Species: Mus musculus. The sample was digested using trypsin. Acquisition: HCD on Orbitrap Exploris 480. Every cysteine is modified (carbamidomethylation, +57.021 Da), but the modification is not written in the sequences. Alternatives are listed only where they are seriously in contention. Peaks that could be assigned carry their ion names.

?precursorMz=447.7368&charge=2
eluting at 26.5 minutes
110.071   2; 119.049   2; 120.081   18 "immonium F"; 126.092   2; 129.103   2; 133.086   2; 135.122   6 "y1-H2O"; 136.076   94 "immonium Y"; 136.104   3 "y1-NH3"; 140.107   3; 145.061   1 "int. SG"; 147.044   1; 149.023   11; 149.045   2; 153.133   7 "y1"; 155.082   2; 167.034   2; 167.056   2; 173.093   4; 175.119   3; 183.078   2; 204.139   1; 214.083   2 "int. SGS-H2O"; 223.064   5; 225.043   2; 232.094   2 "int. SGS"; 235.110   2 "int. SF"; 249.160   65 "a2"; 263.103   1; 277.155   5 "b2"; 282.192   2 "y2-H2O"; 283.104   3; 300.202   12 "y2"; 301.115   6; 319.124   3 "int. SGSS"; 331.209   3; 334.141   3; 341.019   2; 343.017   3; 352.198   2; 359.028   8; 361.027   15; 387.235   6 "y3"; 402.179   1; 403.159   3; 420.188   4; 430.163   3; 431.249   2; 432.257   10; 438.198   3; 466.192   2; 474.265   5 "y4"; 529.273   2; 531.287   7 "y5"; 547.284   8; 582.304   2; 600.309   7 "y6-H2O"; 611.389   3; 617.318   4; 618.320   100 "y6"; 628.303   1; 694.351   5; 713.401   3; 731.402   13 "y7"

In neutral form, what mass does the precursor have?
Applying (m/z − 1.00728) × 2 yields 893.459 Da.

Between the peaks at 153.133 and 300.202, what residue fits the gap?
Subtraction gives 147.069, which matches the residue mass of phenylalanine (F) (147.068).

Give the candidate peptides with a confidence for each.
YISGSSFK(+6)
Confidence: 0.99
Alternatives: none in contention

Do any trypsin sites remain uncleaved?
There are none.

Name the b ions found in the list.
b2.

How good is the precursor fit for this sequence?
Theory gives m/z 447.7368; the error is then 0.0 ppm.